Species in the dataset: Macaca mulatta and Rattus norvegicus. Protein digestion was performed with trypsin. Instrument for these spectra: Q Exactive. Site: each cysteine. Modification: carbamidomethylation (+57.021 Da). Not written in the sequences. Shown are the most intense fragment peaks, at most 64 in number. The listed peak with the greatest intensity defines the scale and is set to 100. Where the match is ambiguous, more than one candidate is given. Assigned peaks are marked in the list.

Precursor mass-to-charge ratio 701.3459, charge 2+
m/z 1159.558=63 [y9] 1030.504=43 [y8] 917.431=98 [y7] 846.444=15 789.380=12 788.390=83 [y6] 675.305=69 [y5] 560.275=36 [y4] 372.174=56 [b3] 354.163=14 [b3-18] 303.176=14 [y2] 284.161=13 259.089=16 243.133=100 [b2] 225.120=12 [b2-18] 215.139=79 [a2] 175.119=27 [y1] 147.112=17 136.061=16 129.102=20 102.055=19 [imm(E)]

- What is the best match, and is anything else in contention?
  LEELELDEQQR
Probability: 99%